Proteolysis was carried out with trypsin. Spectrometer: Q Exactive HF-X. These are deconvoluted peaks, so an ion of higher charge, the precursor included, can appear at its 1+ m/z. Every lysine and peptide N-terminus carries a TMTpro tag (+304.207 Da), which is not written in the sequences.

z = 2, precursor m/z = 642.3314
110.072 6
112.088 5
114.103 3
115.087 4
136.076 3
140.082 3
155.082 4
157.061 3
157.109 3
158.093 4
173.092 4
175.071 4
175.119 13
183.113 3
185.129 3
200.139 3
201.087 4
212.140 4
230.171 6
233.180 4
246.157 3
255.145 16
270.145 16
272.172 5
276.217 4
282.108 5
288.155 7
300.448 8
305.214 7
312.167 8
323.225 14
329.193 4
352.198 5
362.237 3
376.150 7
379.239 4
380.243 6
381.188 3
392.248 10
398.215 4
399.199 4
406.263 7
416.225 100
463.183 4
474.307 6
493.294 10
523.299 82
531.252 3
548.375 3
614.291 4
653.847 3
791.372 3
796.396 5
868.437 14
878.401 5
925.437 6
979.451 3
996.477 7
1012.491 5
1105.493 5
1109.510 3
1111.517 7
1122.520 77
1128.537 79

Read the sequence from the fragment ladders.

Precursor at m/z 642.3314 and 2+, hence neutral mass 1282.648 Da.

y series from the C-terminal end, starting value H2O + H+ (19.018):
y1 175.119: +156.101 = R
y2 272.172: +97.053 = P
y3 329.193: +57.021 = G
y4 416.225: +87.032 = S
y5 531.252: +115.027 = D
y7 791.372: +260.120 = a gap, perhaps L/I + M(+15.99), or P + Y
y8 878.401: +87.029 = S
Last y ion to whole peptide (MH+): 405.25 = T with the terminal +304.21

b ions read from the N-terminal end; the starting point is a proton (1.007):
b1 406.263: +405.256 = T with the terminal +304.21
b2 493.294: +87.031 = S
b 868.437: +375.143 = residues left unassigned
b 1012.491: +144.054 = a gap, perhaps G + S
Spacing between the final b ion and MH+ minus water: 253.15 = a gap, perhaps P + R

These singly charged ions give only part of the sequence: TS[260.120]DSGPR.

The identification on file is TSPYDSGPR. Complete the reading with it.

Gap 260.120 -> PY (260.116)
The whole peptide comes to 1282.648 Da, against 1282.648 measured.

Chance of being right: 99%
Peaks accounted for:
175.12: y1
272.17: y2
329.19: y3
416.23: y4
531.25: y5
791.37: y7
878.40: y8
406.26: b1
493.29: b2
868.44: b5
1012.49: b7
157.11: y1-H2O
158.09: y1-NH3
255.15: y2-NH3
312.17: y3-NH3
398.22: y4-H2O
399.20: y4-NH3
376.15: PYD internal
463.18: SPYD internal
112.09: imm R-NH3
136.08: imm Y
305.21: whole tag